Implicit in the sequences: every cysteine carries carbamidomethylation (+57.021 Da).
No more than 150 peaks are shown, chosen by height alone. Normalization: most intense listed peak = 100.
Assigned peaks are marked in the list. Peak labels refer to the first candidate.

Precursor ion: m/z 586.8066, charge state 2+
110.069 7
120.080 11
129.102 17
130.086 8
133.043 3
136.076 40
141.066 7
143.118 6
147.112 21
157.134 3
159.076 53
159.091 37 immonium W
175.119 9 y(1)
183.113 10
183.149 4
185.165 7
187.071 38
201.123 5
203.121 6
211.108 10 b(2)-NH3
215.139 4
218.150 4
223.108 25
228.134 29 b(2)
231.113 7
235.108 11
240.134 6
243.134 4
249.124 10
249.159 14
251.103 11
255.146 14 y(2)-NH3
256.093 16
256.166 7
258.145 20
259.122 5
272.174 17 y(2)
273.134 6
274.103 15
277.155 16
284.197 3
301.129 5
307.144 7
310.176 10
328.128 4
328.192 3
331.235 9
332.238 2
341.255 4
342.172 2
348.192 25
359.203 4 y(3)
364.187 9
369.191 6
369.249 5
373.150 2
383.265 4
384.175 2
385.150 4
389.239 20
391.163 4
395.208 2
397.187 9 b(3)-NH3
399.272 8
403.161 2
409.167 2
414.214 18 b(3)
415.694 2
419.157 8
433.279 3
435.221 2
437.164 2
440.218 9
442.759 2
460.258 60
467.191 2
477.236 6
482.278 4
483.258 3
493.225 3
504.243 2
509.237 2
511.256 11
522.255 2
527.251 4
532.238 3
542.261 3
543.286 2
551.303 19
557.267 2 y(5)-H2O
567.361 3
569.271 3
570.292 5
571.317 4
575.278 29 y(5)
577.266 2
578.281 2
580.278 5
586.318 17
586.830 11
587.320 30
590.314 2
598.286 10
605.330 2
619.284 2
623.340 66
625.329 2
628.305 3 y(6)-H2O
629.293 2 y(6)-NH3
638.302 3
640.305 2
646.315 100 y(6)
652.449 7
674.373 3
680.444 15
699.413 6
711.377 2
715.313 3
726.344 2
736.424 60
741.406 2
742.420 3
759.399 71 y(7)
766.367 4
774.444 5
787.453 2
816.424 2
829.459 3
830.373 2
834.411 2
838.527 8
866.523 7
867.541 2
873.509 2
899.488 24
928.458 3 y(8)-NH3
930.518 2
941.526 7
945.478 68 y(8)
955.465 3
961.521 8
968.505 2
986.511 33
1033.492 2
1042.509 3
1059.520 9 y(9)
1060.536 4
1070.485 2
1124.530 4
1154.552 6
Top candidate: LNWLADTSPR (secure, 99%)
Modifications: none
Molecular formula: C52H81N15O16
Theoretical neutral mass: 1171.5986 Da
Error: +0.1 ppm
Bond coverage: 8 of 9
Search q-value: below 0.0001
From protein: Malonyl-CoA decarboxylase C-terminal domain-containing protein (g.17887, A0A1B6GPL9)
Protein positions: 478-487
Precursor neutral mass: 1171.599 Da
Stretches of unproven order: D6-T7

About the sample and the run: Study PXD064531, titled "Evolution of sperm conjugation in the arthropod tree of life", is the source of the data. Recorded for this sample: organism: Cuerna striata; material: spermatostyles (pooled from several males); extract: SDS-PAGE gel slice, in-gel tryptic digest; fraction: gel slice 4. Peptides were generated by digestion with trypsin. Spectra from Orbitrap Fusion Lumos.